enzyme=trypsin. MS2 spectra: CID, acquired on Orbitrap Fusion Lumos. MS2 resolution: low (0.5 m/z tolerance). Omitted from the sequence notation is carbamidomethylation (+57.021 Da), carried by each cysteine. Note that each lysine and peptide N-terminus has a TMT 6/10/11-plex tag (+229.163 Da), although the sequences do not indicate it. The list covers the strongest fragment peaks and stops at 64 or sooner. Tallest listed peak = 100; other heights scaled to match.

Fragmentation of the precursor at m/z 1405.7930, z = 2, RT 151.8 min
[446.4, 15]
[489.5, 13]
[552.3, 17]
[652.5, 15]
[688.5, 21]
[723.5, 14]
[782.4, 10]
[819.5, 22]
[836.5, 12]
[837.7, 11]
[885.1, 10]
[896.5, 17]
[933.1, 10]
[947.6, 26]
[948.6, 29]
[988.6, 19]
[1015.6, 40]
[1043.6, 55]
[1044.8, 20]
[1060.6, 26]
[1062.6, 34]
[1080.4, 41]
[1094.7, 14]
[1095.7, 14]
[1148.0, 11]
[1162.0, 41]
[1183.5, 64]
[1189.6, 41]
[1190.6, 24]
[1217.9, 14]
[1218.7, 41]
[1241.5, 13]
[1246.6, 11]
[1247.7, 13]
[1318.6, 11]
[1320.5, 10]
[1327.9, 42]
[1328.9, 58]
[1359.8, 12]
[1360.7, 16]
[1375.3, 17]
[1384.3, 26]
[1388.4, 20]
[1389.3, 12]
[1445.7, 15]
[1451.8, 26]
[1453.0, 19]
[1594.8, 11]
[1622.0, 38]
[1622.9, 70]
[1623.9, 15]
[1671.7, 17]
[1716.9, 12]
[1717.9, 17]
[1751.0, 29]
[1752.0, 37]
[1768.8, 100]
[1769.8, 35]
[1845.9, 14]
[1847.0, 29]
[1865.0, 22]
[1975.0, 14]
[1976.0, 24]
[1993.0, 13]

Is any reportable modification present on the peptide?
No modification to report.

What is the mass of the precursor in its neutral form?
The calculation (m/z − 1.00728) × 2 returns 2809.571 Da.

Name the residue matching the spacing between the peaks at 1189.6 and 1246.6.
The observed gap, 57.0, agrees with the residue mass of glycine (G), 57.0.

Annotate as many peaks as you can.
{"y2 +LK": 489.5, "y3 +Y": 652.5, "y4 +A": 723.5, "y5 +L": 836.5, "y7 +EE": 1094.7, "y8 +K": 1451.8, "y10 +GL": 1622.0, "y11 +E": 1751.0, "y14++ +MQI": 1062.6, "y16++ +LE": 1183.5, "b2 +TD": 446.4, "b4 +LE": 688.5, "b7 +MQI": 1060.6, "b8 +E": 1189.6, "b9 +G": 1246.6, "b10 +L": 1359.8, "b11 +K": 1716.9, "b12 +E": 1845.9, "b13 +E": 1975.0, "b15++ +LA": 1080.4, "y6-NH3": 948.6, "b7-NH3": 1043.6, "b5 or y5-NH3": 819.5, "b6 or y6-H2O": 947.6, "b8 13C": 1190.6, "y8 13C": 1453.0, "y11 13C": 1752.0}

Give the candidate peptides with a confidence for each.
  TDLEMQIEGLKEELAYLK (99%)

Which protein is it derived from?
Keratin, type I cytoskeletal 19 (KRT19, P08727), residues 198 to 215.

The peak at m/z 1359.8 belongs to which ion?
mz=1359.8; ion=b10; description=the first 10 residues (TDLEMQIEGL), charge 1+

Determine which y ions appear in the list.
y2, y3, y4, y5, y7, y8, y10, y11, y14 and y16.

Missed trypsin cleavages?
1 left uncut: after K11.